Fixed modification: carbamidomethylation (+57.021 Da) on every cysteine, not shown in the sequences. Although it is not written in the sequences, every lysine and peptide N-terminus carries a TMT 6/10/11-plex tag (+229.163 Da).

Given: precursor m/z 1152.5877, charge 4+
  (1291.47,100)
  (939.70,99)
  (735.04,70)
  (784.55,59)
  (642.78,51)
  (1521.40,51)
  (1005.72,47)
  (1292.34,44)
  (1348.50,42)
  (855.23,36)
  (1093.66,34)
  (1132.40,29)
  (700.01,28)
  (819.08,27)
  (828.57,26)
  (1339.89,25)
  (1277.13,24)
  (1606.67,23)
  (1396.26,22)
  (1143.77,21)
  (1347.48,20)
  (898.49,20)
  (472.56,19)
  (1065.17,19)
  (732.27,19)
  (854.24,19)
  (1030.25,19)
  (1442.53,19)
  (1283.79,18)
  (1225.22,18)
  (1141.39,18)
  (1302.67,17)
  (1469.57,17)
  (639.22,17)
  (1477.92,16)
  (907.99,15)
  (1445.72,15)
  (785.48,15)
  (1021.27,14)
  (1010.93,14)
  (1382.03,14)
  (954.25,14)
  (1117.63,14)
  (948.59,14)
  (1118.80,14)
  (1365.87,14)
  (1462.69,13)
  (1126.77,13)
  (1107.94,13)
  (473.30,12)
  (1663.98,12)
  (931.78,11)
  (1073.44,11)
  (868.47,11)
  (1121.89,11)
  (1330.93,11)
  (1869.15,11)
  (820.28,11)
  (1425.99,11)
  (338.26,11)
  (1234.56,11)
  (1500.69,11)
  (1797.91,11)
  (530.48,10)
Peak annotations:
- 338.26: y2
- 642.78: b7^2
- 735.04: b9^2
- 784.55: b10^2
- 1132.40: y10
- 1291.47: y23^2
- 1347.48: y12
- 1462.69: y13
Peptide call: VKEENPEIAVSASTIPEQIQSLSVHDSQGPPNANEDYR (prob. 0.90)
Modifications: only the fixed ones; Molecular formula: C192[13C]8H318N52[15N]2O70; Monoisotopic mass: 4606.3193 Da; Precursor mass error: +0.5 ppm; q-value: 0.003; Protein's organism: Homo sapiens; Observed mass: 4606.322 Da

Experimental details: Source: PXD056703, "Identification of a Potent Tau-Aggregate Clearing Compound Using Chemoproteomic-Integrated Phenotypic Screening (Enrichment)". This sample is of Homo sapiens origin. Proteolytic enzyme: trypsin. The instrument was Orbitrap Fusion Lumos, and the fragmentation method was CID. Fragment masses are of low resolution, good to about 0.5 m/z.